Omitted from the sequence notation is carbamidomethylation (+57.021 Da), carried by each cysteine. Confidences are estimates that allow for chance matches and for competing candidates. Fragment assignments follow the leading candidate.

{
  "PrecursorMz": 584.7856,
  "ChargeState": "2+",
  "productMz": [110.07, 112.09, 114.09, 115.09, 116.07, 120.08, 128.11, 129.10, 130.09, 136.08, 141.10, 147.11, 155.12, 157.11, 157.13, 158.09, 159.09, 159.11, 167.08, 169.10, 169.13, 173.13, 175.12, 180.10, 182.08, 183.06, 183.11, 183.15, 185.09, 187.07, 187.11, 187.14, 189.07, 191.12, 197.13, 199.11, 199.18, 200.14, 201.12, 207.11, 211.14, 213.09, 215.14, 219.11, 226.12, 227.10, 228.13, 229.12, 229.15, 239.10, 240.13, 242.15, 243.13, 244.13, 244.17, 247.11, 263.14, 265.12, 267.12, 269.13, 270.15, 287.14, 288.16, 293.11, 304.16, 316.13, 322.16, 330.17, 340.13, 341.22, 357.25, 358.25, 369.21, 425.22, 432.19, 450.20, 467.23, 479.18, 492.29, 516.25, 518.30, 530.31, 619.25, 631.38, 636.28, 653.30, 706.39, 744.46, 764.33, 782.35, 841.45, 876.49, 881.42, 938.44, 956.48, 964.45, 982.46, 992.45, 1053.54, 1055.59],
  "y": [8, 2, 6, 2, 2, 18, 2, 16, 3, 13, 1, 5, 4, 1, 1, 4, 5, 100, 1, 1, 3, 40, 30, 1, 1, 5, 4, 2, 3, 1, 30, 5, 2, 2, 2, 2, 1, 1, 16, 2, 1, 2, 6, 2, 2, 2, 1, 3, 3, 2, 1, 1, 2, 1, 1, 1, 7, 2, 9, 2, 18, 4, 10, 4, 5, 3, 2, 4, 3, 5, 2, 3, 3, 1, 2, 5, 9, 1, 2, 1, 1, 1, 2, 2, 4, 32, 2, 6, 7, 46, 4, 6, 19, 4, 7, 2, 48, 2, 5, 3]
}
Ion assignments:
immonium R-NH3: 112.09
immonium Y: 136.08
y1-H2O: 157.11
y1-NH3: 158.09
immonium W: 159.09
a2: 159.11
b2-H2O: 169.10
internal-VT-CO: 173.13
y1: 175.12
internal-VT-H2O: 183.11
b2: 187.11
internal-VT: 201.12
internal-VE: 229.12
internal-YE-CO: 265.12
b3-H2O: 270.15
y2-NH3: 287.14
b3: 288.16
internal-YE: 293.11
y2: 304.16
internal-EW: 316.13
internal-TVE: 330.17
b4-H2O: 369.21
y3-NH3: 450.20
y3: 467.23
internal-TVEW: 516.25
y4-NH3: 636.28
y4: 653.30
y5-H2O: 764.33
y5: 782.35
y6: 881.42
y7-H2O: 964.45
y7: 982.46
Shortlist:
1. SVTVEWYER, 99%
Modifications: none; Theoretical neutral mass: 1167.5560 Da; Precursor mass error: +0.5 ppm; Bonds covered: 7 of 8

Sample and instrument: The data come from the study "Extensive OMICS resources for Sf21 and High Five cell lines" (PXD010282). The study covers Spodoptera frugiperda and Trichoplusia ni. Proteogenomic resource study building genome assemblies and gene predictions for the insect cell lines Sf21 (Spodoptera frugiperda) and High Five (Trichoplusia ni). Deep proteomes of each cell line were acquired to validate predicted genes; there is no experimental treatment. Sample details: strain: Sf21; material: cells; extract: tryptic peptides, high pH reversed-phase prefractionated; method: MaxQuant Andromeda peak list, HCD FTMS. The sample was digested using trypsin. These are deconvoluted peaks, so an ion of higher charge, the precursor included, can appear at its 1+ m/z.